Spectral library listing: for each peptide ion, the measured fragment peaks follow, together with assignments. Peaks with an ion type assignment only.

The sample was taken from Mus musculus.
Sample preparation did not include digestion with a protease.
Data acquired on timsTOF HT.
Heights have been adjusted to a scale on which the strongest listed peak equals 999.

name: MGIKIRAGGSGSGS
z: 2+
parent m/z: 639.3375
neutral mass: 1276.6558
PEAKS
232.09;116 <y3-H2O>
430.25;231 <b4>
451.18;228 <y6>
486.27;119 <b10(2+)>
488.76;708 <y11(2+)>
514.79;177 <b11(2+)>
536.30;70 <y12-H2O(2+)>
543.33;230 <b5>
545.31;677 <y12(2+)>
549.80;178 <b12-NH3(2+)>
558.31;542 <b12(2+)>
573.81;545 <y13(2+)>
574.32;547 <y13(2+) isotope>
577.81;132 <b13-H2O(2+)>
579.24;79 <y8>
586.82;533 <b13(2+)>
630.33;742 <parent-H2O(2+)>
699.44;125 <b6>
735.34;914 <y9>
770.48;128 <b7>
830.40;131 <y10-H2O>
848.42;999 <y10>
976.52;461 <y11>
1146.61;88 <y13>
Chance of being right: 99%

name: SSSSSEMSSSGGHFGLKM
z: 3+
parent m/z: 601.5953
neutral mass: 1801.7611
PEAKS
304.12;275 <SSE internal>
391.14;427 <SSSE internal>
467.23;579 <y9(2+)>
545.27;327 <y11-H2O(2+)>
554.27;850 <y11(2+)>
595.32;706 <y5>
595.60;275 <parent-H2O(3+)>
619.79;843 <y12(2+)>
675.30;475 <y13-H2O(2+)>
678.24;531 <b7-H2O>
684.30;795 <y13(2+)>
727.82;932 <y14(2+)>
771.34;405 <y15(2+)>
846.43;342 <y8>
847.43;345 <y8 isotope>
858.38;431 <y17(2+)>
1020.49;999 <y10>
Chance of being right: 99%